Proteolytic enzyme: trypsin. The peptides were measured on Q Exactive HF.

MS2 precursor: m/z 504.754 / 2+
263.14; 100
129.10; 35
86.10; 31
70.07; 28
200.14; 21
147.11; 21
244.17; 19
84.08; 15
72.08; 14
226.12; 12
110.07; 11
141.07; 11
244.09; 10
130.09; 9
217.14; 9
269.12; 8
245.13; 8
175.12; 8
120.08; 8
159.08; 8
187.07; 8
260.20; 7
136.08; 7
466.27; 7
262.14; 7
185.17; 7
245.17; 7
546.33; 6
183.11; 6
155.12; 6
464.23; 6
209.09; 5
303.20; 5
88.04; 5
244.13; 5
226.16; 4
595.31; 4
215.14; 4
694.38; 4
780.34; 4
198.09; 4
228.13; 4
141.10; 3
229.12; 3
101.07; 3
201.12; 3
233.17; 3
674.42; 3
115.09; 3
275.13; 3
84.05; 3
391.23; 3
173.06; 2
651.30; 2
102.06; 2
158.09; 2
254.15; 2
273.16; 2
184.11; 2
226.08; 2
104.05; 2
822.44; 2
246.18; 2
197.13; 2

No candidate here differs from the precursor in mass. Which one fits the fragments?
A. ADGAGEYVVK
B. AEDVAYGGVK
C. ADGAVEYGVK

C

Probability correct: 0.99
Identified fragments:
  147.11 y1
  246.18 y2
  303.20 y3
  466.27 y4
  595.31 y5
  694.38 y6
  822.44 y8
  187.07 b2
  244.09 b3
  129.10 y1-H2O
  130.09 y1-NH3
  226.08 b3-H2O
  159.08 a2
  72.08 imm V
  84.05 imm E-H2O
  84.08 imm K-NH3
  88.04 imm D
  102.06 imm E
  136.08 imm Y